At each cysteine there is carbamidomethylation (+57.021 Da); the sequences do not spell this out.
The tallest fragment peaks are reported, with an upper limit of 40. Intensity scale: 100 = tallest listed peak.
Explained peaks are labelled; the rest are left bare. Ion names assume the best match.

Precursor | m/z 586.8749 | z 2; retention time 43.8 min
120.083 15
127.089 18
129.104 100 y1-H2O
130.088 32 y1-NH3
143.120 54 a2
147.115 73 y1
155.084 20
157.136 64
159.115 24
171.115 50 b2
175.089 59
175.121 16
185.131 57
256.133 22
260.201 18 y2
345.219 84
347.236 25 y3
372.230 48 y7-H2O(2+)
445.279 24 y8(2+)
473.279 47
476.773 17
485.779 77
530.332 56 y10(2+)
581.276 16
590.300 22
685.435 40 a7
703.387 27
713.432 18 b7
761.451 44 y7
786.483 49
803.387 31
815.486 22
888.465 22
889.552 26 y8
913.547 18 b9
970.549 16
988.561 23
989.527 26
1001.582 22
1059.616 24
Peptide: IGLKDSVISIK
Confidence: 0.99
PTMs: none | Precursor error: +15.0 ppm | Intensity explained: 43% | Bonds covered: 8 of 10 | From protein: Acetate kinase (ackA, A0A1D2LLN0) | Organism: Brochothrix thermosphacta | Neutral mass: 1171.735 Da | Stretches of unproven order: D5-V7

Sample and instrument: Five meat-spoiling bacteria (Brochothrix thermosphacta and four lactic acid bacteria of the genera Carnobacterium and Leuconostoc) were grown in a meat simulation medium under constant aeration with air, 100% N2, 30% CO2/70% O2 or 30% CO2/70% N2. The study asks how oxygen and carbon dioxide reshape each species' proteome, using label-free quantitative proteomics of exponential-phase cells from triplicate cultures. Experimental condition: material: bacterial cells; medium: meat simulation medium; time: exponential growth phase. enzyme=trypsin. The fragmentation method was HCD, and the measurements were made on Q Exactive HF-X.